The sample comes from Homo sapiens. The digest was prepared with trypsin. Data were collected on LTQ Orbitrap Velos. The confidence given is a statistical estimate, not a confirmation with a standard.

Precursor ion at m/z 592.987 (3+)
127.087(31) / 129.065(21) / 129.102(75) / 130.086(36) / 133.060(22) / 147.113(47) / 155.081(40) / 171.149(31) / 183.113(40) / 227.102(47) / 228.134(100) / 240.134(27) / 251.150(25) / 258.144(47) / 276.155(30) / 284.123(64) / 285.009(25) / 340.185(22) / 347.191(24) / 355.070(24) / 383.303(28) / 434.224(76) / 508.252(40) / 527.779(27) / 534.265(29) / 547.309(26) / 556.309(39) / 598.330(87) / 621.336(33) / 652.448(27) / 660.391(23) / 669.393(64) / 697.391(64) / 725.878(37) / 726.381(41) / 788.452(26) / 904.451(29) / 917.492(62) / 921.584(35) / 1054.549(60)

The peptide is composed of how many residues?
17 residues.

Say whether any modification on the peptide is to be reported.
No modifications to list.

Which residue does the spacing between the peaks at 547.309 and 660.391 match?
Gap: 113.082 | Match: leucine or isoleucine (L/I) | Residue mass: 113.084

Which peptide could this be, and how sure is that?
AGVVGPELHEQLLSAEK, confident

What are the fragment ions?
147.113 = y(1), 276.155 = y(2), 347.191 = y(3), 434.224 = y(4), 547.309 = y(5), 660.391 = y(6), 788.452 = y(7), 917.492 = y(8), 1054.549 = y(9), 527.779 = y(9)(2+), 725.878 = y(13)(2+), 129.065 = b(2), 228.134 = b(3), 129.102 = y(1)-H2O, 130.086 = y(1)-NH3, 258.144 = y(2)-H2O, 284.123 = GPE internal, 340.185 = PEL internal, 508.252 = LHEQ internal, 726.381 = y(13)(2+) iso1

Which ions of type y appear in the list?
y1, y2, y3, y4, y5, y6, y7, y8, y9 and y13.

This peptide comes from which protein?
Plectin (PLEC, Q15149), residues 3552 to 3568.

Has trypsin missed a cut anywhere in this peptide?
None.